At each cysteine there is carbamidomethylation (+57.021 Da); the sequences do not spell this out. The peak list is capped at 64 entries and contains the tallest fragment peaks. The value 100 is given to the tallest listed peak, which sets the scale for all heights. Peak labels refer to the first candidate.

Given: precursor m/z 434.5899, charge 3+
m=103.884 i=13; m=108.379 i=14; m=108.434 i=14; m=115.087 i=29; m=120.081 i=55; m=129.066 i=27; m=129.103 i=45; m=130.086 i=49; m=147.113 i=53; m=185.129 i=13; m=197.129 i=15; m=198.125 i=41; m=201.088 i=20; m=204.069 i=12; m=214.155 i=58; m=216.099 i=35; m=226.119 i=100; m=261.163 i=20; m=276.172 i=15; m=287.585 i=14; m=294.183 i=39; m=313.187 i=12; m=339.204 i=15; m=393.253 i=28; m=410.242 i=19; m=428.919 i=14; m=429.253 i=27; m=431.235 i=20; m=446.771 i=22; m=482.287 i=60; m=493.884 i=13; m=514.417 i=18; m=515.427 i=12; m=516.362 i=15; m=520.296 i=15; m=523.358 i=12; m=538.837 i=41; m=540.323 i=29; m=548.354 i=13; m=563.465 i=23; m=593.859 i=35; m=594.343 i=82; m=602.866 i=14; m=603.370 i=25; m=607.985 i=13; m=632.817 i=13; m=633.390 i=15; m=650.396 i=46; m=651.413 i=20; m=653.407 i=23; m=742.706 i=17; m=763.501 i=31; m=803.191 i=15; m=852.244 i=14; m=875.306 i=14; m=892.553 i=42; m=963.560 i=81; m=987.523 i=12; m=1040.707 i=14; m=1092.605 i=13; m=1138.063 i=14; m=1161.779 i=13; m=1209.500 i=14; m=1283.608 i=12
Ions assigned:
b2: 226.119
y10-NH3 2+: 594.343
y8: 963.560
y8 2+: 482.287
immonium F: 120.081
y1: 147.113
y1-NH3: 130.086
y5: 650.396
y1-H2O: 129.103
a2: 198.125
y9 2+: 538.837
y2: 294.183
y10-H2O 2+: 593.859
y6: 763.501
y7 2+: 446.771
internal AE: 201.088
b4: 410.242
b3: 339.204
y4-NH3: 520.296
y2-H2O: 276.172
precursor-NH3 3+: 428.919
y10 2+: 602.866
internal IA: 185.129
internal QIA: 313.187
Best hit: PQIAEIIRSFK - 98%
Mods: none | Formula: C60H100N16O16 | Mass error: -1.9 ppm | Cleavages seen: 8 of 10 | Protein: Pumilio homolog 3 (PUM3, Q15397) | Residues: 229-239 | Species: Homo sapiens

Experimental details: Organism of origin: Homo sapiens. Protease used: trypsin. Fragment ions were generated by HCD.